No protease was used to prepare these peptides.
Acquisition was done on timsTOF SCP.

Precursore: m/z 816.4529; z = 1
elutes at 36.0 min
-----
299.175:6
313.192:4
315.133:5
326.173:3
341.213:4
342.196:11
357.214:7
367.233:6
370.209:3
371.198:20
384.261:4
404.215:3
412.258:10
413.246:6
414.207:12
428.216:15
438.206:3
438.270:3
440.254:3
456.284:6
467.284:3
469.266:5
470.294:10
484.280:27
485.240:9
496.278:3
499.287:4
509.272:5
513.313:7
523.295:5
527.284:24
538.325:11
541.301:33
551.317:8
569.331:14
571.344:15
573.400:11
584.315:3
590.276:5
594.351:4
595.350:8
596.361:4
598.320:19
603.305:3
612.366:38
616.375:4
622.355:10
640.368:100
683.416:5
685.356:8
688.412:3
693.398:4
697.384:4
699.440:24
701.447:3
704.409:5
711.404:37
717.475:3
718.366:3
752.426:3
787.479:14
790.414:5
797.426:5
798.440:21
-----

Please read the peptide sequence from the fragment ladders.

The precursor has m/z 816.4529 and charge 1+, which gives a neutral mass of 815.446 Da.

b series | from N-terminus | start H+ (1.007):
b ion 342.196: +341.189 = an open gap
b ion 413.246: +71.050 = A
b ion 484.280: +71.034 = A
b ion 541.301: +57.021 = G
b ion 640.368: +99.067 = V
b ion 711.404: +71.036 = A
Remainder from the last b ion to MH+ minus water: 87.04 = S

Together the steps give (341.189 Da)AAGVAS, with each open stretch written as its mass.

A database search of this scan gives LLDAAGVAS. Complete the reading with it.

341.189: LLD, 341.195 by calculation
Calculated mass 815.439 Da; observed 815.446 Da.

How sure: 99%
Fragment ions: 299.18 [AAGV internal], 315.13 [DAAG internal], 342.20 [b3], 371.20 [LDAA internal], 404.22 [y5], 413.25 [b4], 456.28 [a5], 484.28 [b5], 523.30 [b6-H2O], 541.30 [b6], 590.28 [y7], 612.37 [a7], 622.36 [b7-H2O], 640.37 [b7], 683.42 [a8], 685.36 [y8-H2O], 693.40 [b8-H2O], 711.40 [b8], 798.44 [p-H2O]